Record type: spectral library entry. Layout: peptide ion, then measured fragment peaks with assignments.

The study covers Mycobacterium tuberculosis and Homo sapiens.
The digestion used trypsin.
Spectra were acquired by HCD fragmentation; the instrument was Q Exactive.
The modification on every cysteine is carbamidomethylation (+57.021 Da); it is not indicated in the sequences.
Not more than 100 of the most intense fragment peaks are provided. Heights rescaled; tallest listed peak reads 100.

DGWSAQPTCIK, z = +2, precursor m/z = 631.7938
101.071   9 Imm-Q
102.055   2
110.071   5
115.086   2
120.081   5
129.102   11 y1-H2O
130.065   13
130.086   7 y1-NH3
131.081   2 SA-CO internal
132.081   6
133.043   4 Imm-C(cam)
136.075   31
143.082   3
145.060   3 a2
147.112   11 y1
157.097   3
158.092   3
159.077   4 SA internal
159.091   100 Imm-W
169.133   3
170.060   2
171.076   4
173.056   3 b2
173.128   12
175.119   14
181.097   2
183.112   2
185.092   3
187.086   12
197.128   2
200.103   2 AQ internal
201.123   5
216.097   3
233.094   2
235.144   2
244.109   4 GW internal
246.126   4 CI-CO internal
248.069   2
257.091   2
258.144   2
260.196   2 y2
262.085   2 TC internal
268.128   3
272.170   3
274.123   3 CI internal
287.133   3 SAQ internal
311.097   4
313.128   6
331.139   2 a3
341.125   12 b3-H2O
343.234   3
345.158   2
359.136   20 b3
381.213   4
385.711   3
386.210   4
420.226   11 y3
428.153   3 b4-H2O
437.543   3
437.877   2
440.258   2
442.172   2
444.227   4
446.168   4 b4
459.238   3
470.744   3
471.249   8
472.224   7 PTCI internal
495.707   2
499.191   3 b5-H2O
501.708   5
510.714   5
521.275   5 y4
531.259   3
553.567   4
553.900   3
563.571   5
563.905   5
566.227   3
574.324   3
586.357   5
589.350   6
600.319   5 y5-H2O
615.328   3
618.326   50 y5
623.744   2
629.333   2
661.364   4
728.375   7 y6-H2O
729.361   15 y6-NH3
746.384   2 y6
770.410   2
771.418   4
817.421   11 y7
827.431   3
828.442   4
887.433   2 y8-NH3
904.454   23 y8
940.475   3
941.485   9
Confidence: 0.99